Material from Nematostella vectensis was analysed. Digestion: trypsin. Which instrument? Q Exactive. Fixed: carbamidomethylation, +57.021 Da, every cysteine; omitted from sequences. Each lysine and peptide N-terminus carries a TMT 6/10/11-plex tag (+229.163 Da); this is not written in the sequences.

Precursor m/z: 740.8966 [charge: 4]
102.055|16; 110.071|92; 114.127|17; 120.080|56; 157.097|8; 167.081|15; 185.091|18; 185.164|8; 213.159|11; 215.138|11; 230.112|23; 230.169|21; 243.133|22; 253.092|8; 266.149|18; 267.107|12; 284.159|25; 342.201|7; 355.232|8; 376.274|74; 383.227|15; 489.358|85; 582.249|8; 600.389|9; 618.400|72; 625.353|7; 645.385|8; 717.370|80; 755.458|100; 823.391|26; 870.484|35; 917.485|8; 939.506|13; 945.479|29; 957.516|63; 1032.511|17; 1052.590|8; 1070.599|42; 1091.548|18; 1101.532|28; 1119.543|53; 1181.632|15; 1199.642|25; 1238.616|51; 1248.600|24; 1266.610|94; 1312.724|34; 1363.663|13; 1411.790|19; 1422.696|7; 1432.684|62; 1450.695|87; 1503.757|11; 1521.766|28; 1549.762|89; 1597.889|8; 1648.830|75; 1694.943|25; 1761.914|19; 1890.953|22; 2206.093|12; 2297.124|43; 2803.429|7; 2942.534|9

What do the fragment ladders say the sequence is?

Precursor m/z 740.8966, charge 4+, neutral mass 2959.557 Da.

y ladder (C-terminus first), start = water + proton (19.018):
y1 376.274: +357.256 = K(+229.16)
y2 489.358: +113.084 = L/I
y3 618.400: +129.042 = E
y4 755.458: +137.058 = H
y5 870.484: +115.026 = D
y6 957.516: +87.032 = S
y7 1070.599: +113.083 = L/I
y8 1199.642: +129.043 = E
y9 1312.724: +113.082 = L/I
y10 1411.790: +99.066 = V
y(n) 1597.889: +186.099 = a gap that could be W, or S + V
y(n) 1694.943: +97.054 = P
Between the last y ion and the whole peptide (MH+): 1265.62 = an unread stretch

b ladder from the N-terminus, baseline proton = 1.007:
b(n) 717.370: +716.363 = an unread stretch
b(n) 945.479: +228.109 = a gap that could be D + L/I, or E + V, or M + P
b(n) 1032.511: +87.032 = S
b(n) 1119.543: +87.032 = S
b(n) 1266.610: +147.067 = F
b(n) 1363.663: +97.053 = P
b(n) 1450.695: +87.032 = S
b(n) 1549.762: +99.067 = V
b(n) 1648.830: +99.068 = V
b(n) 1761.914: +113.084 = L/I
b(n) 1890.953: +129.039 = E
b(n) 2206.093: +315.140 = a gap that could be E + W

Partial sequence: {716.363}{228.109}SSFPSVVLELSDHELK. L = Leu or Ile.

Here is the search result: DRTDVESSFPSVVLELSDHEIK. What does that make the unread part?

716.363 = [TMT6plex]-DRTD (calculated 716.366)
228.109 = VE (calculated 228.111)
The peptide's calculated mass is 2959.554 Da.

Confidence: probable, 95%
Identified fragments:
y4+: 755.458
b9+: 1266.610
imm. H: 110.071
b12+: 1549.762
b11+: 1450.695
y2+: 489.358
b4+: 717.370
b13+: 1648.830
y1+: 376.274
y3+: 618.400
y6+: 957.516
b11-H2O+: 1432.684
imm. F: 120.080
b8+: 1119.543
a9+: 1238.616
y7+: 1070.599
y5+: 870.484
y9+: 1312.724
b6+: 945.479
a12+: 1521.766
b8-H2O+: 1101.532
y8+: 1199.642
y13+: 1694.943
internal-PSV: 284.159
b9-H2O+: 1248.600
internal-LE: 243.133
b15+: 1890.953
cleaved tag: 230.169
y10+: 1411.790
b14+: 1761.914
a8+: 1091.548
internal-PS: 185.091
internal-PSV-H2O: 266.149
b7+: 1032.511
imm. E: 102.055
y8-H2O+: 1181.632
internal-PSVV: 383.227
internal-PS-H2O: 167.081
b10+: 1363.663
y6-H2O+: 939.506
b18+: 2206.093
internal-HE: 267.107
internal-VL: 213.159
internal-LE-CO: 215.138
y3-H2O+: 600.389
internal-PS-CO: 157.097
internal-DH: 253.092
a6+: 917.485
y7-H2O+: 1052.590
internal-VL-CO: 185.164
y12+: 1597.889
internal-VLE: 342.201
a11+: 1422.696
internal-PSVVLE: 625.353